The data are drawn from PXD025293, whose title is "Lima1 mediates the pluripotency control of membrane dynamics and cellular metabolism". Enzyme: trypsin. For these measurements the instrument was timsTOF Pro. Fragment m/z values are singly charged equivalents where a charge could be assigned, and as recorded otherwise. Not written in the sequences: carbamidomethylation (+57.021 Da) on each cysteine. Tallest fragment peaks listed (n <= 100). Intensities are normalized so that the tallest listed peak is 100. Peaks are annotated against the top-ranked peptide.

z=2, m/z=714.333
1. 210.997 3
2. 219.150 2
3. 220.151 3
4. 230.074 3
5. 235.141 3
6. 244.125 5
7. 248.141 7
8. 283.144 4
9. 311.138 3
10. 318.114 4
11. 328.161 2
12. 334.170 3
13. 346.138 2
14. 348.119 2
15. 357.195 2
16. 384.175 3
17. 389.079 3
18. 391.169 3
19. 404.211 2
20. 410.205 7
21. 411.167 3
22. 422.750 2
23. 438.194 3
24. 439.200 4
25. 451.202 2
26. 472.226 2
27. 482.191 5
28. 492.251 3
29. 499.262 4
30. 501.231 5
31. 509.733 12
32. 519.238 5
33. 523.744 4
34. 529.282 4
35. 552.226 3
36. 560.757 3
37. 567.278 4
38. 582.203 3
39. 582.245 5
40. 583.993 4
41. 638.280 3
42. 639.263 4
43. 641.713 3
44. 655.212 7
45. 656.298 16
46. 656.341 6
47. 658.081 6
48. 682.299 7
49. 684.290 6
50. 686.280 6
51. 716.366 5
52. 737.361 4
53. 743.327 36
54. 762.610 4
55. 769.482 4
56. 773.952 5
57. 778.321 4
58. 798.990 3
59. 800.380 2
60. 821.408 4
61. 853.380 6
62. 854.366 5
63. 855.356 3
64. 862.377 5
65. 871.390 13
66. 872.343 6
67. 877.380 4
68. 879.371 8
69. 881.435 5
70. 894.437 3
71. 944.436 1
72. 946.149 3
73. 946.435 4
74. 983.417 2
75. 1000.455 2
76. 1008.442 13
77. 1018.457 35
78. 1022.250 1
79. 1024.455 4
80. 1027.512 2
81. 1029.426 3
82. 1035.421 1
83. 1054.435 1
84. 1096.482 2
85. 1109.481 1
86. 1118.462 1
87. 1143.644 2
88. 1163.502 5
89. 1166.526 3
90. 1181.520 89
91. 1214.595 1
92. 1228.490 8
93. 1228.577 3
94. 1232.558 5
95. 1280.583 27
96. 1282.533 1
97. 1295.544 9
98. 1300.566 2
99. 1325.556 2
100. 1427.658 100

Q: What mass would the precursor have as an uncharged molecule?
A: 1426.651 Da, found by subtracting 1.00728 from the m/z and multiplying the difference by 2.

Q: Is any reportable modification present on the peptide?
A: Nope.

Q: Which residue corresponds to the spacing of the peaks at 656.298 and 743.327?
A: A residue mass of 87.032, that of serine (S), matches the observed gap of 87.029.

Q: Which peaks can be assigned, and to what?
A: 404.211 -> y4, 519.238 -> y5, 656.298 -> y6, 743.327 -> y7, 871.390 -> y8, 1018.457 -> y9, 509.733 -> y9²⁺, 1181.520 -> y10, 1280.583 -> y11, 410.205 -> b3, 1024.455 -> b8, 1166.526 -> b10, 244.125 -> y2-H2O, 501.231 -> y5-H2O, 638.280 -> y6-H2O, 639.263 -> y6-NH3, 853.380 -> y8-H2O, 854.366 -> y8-NH3, 1000.455 -> y9-H2O, 1163.502 -> y10-H2O, 219.150 -> a2, 1427.658 -> prec, 283.144 -> int. YF-CO, 311.138 -> int. YF, 439.200 -> int. YFQ

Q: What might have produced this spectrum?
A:
1) FVYFQSHDAADK 99%

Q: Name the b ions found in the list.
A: b3, b8 and b10.

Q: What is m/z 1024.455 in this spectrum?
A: m/z 1024.455 is identified as b8, representing the first 8 residues (FVYFQSHD), charge 1+.

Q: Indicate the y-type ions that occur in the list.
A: y4, y5, y6, y7, y8, y9, y10 and y11.